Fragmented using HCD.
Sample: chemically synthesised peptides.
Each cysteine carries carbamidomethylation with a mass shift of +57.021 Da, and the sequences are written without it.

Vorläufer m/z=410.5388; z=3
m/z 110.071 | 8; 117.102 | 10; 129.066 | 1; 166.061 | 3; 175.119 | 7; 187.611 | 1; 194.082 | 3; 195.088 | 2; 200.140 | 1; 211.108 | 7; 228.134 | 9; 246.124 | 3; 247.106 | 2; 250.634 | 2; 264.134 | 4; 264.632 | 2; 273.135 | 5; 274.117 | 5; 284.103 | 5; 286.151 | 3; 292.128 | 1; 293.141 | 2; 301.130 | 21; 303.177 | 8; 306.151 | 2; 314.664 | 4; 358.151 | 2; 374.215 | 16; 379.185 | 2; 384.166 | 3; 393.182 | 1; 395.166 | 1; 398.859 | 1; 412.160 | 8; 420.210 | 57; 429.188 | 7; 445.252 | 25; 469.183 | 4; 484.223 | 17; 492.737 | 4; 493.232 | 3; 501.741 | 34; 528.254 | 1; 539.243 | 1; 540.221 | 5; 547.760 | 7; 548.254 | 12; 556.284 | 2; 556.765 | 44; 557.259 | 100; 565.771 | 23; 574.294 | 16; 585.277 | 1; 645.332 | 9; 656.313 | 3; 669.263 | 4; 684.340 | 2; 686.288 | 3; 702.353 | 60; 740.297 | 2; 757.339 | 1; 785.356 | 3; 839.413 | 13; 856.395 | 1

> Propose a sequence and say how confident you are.
VQYHGAEAAQR 99%

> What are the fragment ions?
imm. H	110.071
int(GA)	129.066
y1	175.119
y3++	187.611
int(HG)	195.088
a2	200.140
b2-NH3	211.108
b2	228.134
int(QY-CO)	264.134
b4++	264.632
int(YH-CO)	273.135
y2-NH3	286.151
int(QY)	292.128
b5++	293.141
int(YH)	301.130
y2	303.177
int(YHG)	358.151
y3	374.215
b7++	393.182
int(HGAE)	395.166
y8++	420.210
int(QYH)	429.188
y4	445.252
y9-H2O++	492.737
y9-NH3++	493.232
y9++	501.741
b4	528.254
y5-H2O	556.284
y10-H2O++	556.765
y10++	565.771
y5	574.294
b5	585.277
y6	645.332
b6	656.313
y7-H2O	684.340
y7	702.353
b7	785.356
y8	839.413
b8	856.395

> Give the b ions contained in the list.
b2, b4, b5, b6, b7 and b8.

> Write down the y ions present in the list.
y1, y2, y3, y4, y5, y6, y7, y8, y9 and y10.

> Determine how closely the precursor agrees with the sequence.
A theoretical m/z of 410.5389 puts the error at -0.3 ppm.

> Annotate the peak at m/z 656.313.
The peak at m/z 656.313 is the ion b6, which here means the first 6 residues (VQYHGA), charge 1+.